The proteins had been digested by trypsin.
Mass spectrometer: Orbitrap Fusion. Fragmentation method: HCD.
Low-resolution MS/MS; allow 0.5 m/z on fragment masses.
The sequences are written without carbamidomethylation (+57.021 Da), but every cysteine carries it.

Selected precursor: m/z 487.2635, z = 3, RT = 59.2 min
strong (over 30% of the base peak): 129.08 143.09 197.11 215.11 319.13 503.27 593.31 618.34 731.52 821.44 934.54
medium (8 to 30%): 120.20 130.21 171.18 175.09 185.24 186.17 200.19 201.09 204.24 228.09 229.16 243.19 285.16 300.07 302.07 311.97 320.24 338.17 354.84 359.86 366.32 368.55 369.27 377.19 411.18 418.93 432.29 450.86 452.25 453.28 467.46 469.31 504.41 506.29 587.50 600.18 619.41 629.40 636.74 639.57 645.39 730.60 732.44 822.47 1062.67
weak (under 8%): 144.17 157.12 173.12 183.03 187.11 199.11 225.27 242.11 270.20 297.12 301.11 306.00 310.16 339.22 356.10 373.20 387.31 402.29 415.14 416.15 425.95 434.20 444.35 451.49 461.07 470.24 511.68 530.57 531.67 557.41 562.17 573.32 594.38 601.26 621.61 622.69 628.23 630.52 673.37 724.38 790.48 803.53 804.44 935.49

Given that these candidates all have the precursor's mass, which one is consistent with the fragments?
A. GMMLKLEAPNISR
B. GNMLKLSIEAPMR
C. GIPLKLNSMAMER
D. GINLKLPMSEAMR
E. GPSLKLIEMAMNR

D - GINLKLPMSEAMR.

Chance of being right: 0.99
Peaks accounted for:
175.09,y1+
377.19,y3+
506.29,y4+
593.31,y5+
724.38,y6+
821.44,y7+
411.18,y7++
934.54,y8+
1062.67,y9+
645.39,y11++
171.18,b2+
285.16,b3+
639.57,b6+
434.20,b8++
157.12,y1-H2O+
359.86,b7-H2O++
143.09,a2+
594.38,y5+ isotope
822.47,y7+ isotope
935.49,y8+ isotope